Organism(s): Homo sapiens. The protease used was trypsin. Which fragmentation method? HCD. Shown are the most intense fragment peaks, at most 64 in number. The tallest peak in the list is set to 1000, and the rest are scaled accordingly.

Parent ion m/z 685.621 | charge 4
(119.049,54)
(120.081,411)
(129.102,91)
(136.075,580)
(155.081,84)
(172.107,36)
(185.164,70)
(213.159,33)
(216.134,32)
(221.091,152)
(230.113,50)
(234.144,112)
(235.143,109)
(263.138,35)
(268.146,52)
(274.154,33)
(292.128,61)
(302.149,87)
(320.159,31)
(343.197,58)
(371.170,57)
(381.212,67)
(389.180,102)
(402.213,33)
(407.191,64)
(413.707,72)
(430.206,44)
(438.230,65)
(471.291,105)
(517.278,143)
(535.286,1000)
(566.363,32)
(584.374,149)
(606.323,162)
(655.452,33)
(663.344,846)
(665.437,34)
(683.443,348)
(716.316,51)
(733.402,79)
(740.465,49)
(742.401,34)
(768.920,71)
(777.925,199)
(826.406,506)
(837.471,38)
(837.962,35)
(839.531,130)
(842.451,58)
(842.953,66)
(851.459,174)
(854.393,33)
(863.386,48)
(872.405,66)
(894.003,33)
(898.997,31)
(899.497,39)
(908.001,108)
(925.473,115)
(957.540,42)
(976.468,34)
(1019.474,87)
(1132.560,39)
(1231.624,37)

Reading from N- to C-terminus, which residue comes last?
Lysine, symbol K.

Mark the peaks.
535.286 y5, 663.344 y7, 136.075 Imm-Y, 826.406 y8, 120.081 Imm-F, 683.443 b6, 777.925 b15^2, 851.459 b16^2, 606.323 y6, 221.091 internal YG, 584.374 b5, 517.278 y5-H2O, 839.531 b8, 925.473 y9, 234.144 y2, 235.143 internal VY-CO, 908.001 b17^2, 471.291 b4, 389.180 internal YGAP, 129.102 y1-H2O, 302.149 internal PGF, 155.081 internal PG, 733.402 b14-H2O^2, 413.707 y8^2, 768.920 b15-H2O^2, 185.164 internal LV-CO, 381.212 y3, 842.953 b16-NH3^2, 438.230 y4, 292.128 internal YGA, 343.197 internal TQI, 842.451 b16-H2O^2, 268.146 y5^2, 230.113 internal TQ, 740.465 b7, 957.540 b18^2, 899.497 b17-H2O^2 iso1, 263.138 internal VY, 665.437 b6-H2O, 742.401 b14^2, 655.452 a6, 213.159 internal LV, 566.363 b5-H2O, 216.134 y2-H2O, 320.159 internal TAF, 898.997 b17-H2O^2

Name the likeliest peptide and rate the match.
KTQILVGVNKDEGTAFLVYGAPGFSK
Confidence: high

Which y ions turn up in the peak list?
y2, y3, y4, y5, y6, y7, y8 and y9.

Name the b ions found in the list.
b4, b5, b6, b7, b8, b14, b15, b16, b17 and b18.

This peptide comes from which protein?
Cholinesterase (BCHE, P06276), residues 342 to 367.

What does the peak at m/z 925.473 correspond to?
mz=925.473; ion=y9; description=the last 9 residues (VYGAPGFSK), charge 1+